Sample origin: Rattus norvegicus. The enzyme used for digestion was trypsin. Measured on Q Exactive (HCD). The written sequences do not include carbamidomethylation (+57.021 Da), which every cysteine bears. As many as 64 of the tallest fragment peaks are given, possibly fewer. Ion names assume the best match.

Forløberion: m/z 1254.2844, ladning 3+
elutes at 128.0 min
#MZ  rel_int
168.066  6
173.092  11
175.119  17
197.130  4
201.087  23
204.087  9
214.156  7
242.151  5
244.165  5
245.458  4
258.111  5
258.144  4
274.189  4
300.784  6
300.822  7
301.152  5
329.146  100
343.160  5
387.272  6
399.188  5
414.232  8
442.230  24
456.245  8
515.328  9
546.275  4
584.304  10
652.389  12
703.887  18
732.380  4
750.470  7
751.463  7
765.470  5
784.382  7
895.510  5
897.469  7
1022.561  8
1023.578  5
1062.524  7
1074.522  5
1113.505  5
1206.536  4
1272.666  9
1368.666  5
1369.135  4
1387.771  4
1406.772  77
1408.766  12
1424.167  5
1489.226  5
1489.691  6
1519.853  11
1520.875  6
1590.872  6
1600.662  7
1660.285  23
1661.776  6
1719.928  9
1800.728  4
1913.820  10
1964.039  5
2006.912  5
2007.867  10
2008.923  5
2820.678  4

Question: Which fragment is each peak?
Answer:
173.092 a(2)
175.119 y(1)
201.087 b(2)
214.156 QL-CO internal
242.151 QL internal
274.189 y(2)
301.152 a(3)
329.146 b(3)
343.160 PSSA internal
387.272 y(3)
414.232 a(4)
442.230 b(4)
456.245 PSSAL internal
515.328 y(4)
584.304 PSSALQ internal
652.389 y(5)
703.887 y(12)(2+)
765.470 y(6)
784.382 b(8)
897.469 b(9)
1022.561 y(8)
1368.666 y(24)(2+)
1406.772 y(12)
1424.167 y(25)-NH3(2+)
1489.226 y(26)(2+)
1519.853 y(13)
1590.872 y(14)
1660.285 y(30)(2+)
1719.928 y(15)

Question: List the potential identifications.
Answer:
1. AEQLPSSALQGSEQQEDQDEALPSSIQELHQLVR | 99%

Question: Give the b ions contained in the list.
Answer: b2, b3, b4, b8 and b9.